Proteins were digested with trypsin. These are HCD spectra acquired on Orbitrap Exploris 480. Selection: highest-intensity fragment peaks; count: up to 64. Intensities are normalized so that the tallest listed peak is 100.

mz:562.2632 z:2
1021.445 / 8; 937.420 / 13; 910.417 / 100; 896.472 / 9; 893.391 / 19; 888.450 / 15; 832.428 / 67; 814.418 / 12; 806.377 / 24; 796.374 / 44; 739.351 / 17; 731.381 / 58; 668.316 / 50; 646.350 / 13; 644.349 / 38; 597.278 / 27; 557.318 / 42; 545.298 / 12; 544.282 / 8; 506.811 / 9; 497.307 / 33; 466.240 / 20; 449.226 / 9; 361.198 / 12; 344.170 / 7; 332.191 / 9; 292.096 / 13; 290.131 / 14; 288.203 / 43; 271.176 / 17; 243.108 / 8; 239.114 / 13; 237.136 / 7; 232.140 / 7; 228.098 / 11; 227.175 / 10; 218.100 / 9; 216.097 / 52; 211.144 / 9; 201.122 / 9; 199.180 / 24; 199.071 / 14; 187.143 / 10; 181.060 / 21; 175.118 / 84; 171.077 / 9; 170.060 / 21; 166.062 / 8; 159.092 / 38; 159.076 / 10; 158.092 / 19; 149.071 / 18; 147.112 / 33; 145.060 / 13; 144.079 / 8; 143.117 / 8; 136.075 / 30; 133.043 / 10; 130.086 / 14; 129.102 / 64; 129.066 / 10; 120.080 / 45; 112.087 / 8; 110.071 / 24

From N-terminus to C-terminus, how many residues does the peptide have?
10 residues in total.

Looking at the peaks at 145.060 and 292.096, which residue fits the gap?
The step is 147.036; methionine (M) with oxidation has residue mass 147.035 and matches it.

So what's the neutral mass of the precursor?
In daltons, 1122.512, from (m/z − 1.00728) × 2.

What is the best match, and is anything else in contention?
SGM[+15.9949]TSSPVWR (99%)

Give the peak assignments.
112.087 → imm R-NH3
145.060 → b2
158.092 → y1-NH3
159.092 → imm W
175.118 → y1
228.098 → b3-CH4SO
292.096 → b3
344.170 → y2-NH3
361.198 → y2
557.318 → y4
644.349 → y5
731.381 → y6
814.418 → y7-H2O
832.428 → y7
Apparently also in the isolation window: SQNGAAMSFGR [z=2] - b2 216.097, y2 232.140, y4 466.240, y5 597.278, y6 668.316, y7 739.351, y8 796.374, y9 910.417